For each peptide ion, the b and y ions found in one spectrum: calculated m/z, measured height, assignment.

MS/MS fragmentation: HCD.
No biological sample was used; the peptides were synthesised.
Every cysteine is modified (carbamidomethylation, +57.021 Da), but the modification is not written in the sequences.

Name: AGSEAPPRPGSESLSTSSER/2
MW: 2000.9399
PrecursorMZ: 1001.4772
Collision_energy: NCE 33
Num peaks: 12
175.119 26 y1
345.140 5 b4
416.178 3 b5
766.384 16 b8
793.892 35 y15²⁺
829.411 100 y16²⁺
866.421 15 y8
937.448 3 y18²⁺
1136.533 11 b12
1236.570 27 y12
1336.649 7 b14
1423.681 4 b15

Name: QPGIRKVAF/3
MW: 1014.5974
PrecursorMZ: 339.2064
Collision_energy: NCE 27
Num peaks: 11
166.086 97 y1
237.123 25 y2
310.698 8 y5²⁺
367.240 39 y6²⁺
390.248 5 b7²⁺
395.750 100 y7²⁺
425.767 53 b8²⁺
444.277 32 y8²⁺
552.325 7 b5
620.388 4 y5
790.493 6 y7

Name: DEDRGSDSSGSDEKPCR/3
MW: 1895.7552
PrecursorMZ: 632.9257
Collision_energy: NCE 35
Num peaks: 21
175.119 9 y1
245.077 8 b2
280.652 8 y4²⁺
345.174 16 y5²⁺
432.202 100 y3
446.203 13 y7²⁺
474.714 17 y8²⁺
560.297 18 y4
561.746 14 y10²⁺
689.340 19 y5
691.286 7 y13²⁺
775.285 23 b7
804.367 21 y6
862.317 12 b8
891.371 10 y16²⁺
891.399 10 y7
948.420 9 y8
949.349 11 b9
1006.371 19 b10
1208.430 27 b12
1337.472 13 b13

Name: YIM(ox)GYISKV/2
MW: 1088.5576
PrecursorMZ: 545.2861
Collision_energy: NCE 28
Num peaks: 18
118.086 4 y1
246.181 12 y2
277.155 32 b2
333.213 23 y3
407.212 8 y7²⁺
424.190 15 b3
446.297 11 y4
463.754 16 y8²⁺
481.212 13 b4
486.747 2 b8²⁺
609.361 4 y5
644.275 9 b5
666.382 38 y6
757.359 4 b6
813.417 100 y7
844.391 3 b7
926.502 11 y8
972.486 1 b8

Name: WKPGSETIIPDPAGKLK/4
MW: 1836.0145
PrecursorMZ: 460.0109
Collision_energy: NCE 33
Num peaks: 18
147.113 63 y1
260.197 30 y2
307.205 59 y6²⁺
315.182 4 b2
393.693 6 b7²⁺
413.245 41 y8²⁺
445.313 32 y4
450.235 4 b8²⁺
469.787 9 y9²⁺
516.350 28 y5
526.329 7 y10²⁺
576.853 11 y11²⁺
613.403 100 y6
713.401 9 y14²⁺
728.430 15 y7
786.378 17 b7
825.483 35 y8
899.462 27 b8

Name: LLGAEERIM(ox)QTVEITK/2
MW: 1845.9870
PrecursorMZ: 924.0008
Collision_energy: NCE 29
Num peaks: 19
147.113 40 y1
227.175 17 b2
248.160 100 y2
284.197 8 b3
361.245 46 y3
490.287 50 y4
589.356 15 y5
629.827 20 b11²⁺
679.361 13 b12²⁺
682.366 11 y11²⁺
743.882 35 b13²⁺
769.420 16 b7
850.948 11 b15²⁺
867.459 10 y15²⁺
882.504 10 b8
1029.540 15 b9
1357.714 21 b12
1486.757 50 b13
1599.841 28 b14

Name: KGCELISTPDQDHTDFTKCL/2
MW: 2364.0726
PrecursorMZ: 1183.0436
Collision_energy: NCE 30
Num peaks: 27
292.133 25 y2
346.154 11 b3
420.228 35 y3
475.197 22 b4
521.275 17 y4
588.281 69 b5
668.344 27 y5
701.365 100 b6
741.338 9 b13²⁺
783.371 17 y6
788.397 31 b7
849.375 27 b15²⁺
884.418 13 y7
889.445 59 b8
922.910 18 b16²⁺
973.433 28 b17²⁺
1021.477 45 y8
1037.481 82 b18²⁺
1101.525 31 b10
1117.496 17 b19²⁺
1118.996 17 y19²⁺
1229.583 7 b11
1264.563 14 y10
1344.610 17 b12
1476.642 28 y12
1577.690 5 y13
1664.722 8 y14

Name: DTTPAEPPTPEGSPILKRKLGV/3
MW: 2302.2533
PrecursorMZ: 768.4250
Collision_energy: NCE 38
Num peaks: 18
118.086 6 y1
217.082 13 b2
512.355 10 y9²⁺
572.388 9 y5
584.382 10 y11²⁺
648.904 7 y12²⁺
697.430 59 y13²⁺
700.483 8 y6
747.954 14 y14²⁺
796.480 20 y15²⁺
813.567 13 y7
845.007 100 y16²⁺
926.651 5 y8
1023.704 28 y9
1110.736 3 y10
1167.757 15 y11
1296.800 6 y12
1393.853 22 y13

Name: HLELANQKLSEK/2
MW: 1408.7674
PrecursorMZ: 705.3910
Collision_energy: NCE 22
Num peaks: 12
147.113 35 y1
251.150 87 b2
363.187 23 y3
380.193 19 b3
564.314 13 b5
632.338 41 b11²⁺
636.862 36 y11²⁺
846.468 13 y7
917.505 25 y8
1030.589 32 y9
1159.632 100 y10
1272.716 13 y11

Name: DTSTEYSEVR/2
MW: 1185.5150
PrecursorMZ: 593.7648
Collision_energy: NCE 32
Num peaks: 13
175.119 13 y1
217.082 37 b2
274.187 29 y2
304.114 2 b3
403.230 7 y3
405.162 1 b4
442.211 1 y7²⁺
490.262 45 y4
534.204 1 b5
653.325 100 y5
782.368 69 y6
883.416 55 y7
970.448 89 y8

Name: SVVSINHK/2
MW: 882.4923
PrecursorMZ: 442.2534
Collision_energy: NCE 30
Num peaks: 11
147.113 7 y1
187.108 64 b2
284.172 16 y2
286.176 5 b3
299.669 3 y5²⁺
349.203 21 y6²⁺
398.215 16 y3
398.737 2 y7²⁺
511.299 12 y4
598.331 70 y5
697.399 100 y6

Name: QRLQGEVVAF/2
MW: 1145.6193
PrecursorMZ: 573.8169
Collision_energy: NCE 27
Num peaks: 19
166.086 63 y1
237.123 56 y2
285.167 2 b2
292.169 1 b5²⁺
336.192 4 y3
356.690 16 b6²⁺
398.251 1 b3
406.225 43 b7²⁺
435.260 1 y4
455.759 23 b8²⁺
491.277 7 b9²⁺
526.310 6 b4
564.303 1 y5
583.331 1 b5
712.374 37 b6
749.383 1 y7
811.442 100 b7
910.510 84 b8
981.548 26 b9

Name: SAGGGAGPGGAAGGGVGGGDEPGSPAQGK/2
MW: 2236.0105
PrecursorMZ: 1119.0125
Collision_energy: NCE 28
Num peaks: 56
147.113 2 y1
159.076 1 b2
204.134 18 y2
216.098 1 b3
273.119 1 b4
330.141 2 b5
332.193 15 y3
401.178 4 b6
403.230 4 y4
458.199 6 b7
500.283 98 y5
555.252 2 b8
587.315 12 y6
612.274 6 b9
644.336 6 y7
669.295 7 b10
740.332 18 b11
741.389 100 y8
749.350 2 y18²⁺
811.369 20 b12
813.379 1 y20²⁺
841.890 1 y21²⁺
868.391 7 b13
870.432 19 y9
890.416 49 y22²⁺
918.927 57 y23²⁺
925.412 6 b14
954.446 10 y24²⁺
982.434 5 b15
982.956 9 y25²⁺
985.458 4 y10
1011.467 8 y26²⁺
1039.978 20 y27²⁺
1042.480 8 y11
1075.496 1 y28²⁺
1081.502 19 b16
1099.501 12 y12
1138.524 7 b17
1156.523 39 y13
1195.545 3 b18
1252.567 2 b19
1255.591 6 y14
1312.613 9 y15
1367.594 6 b20
1369.634 11 y16
1426.656 30 y17
1496.636 16 b21
1497.693 25 y18
1568.730 5 y19
1625.751 5 y20
1650.710 1 b23
1682.773 2 y21
1737.742 5 b24
1779.826 6 y22
1836.847 3 y23
1905.832 1 b26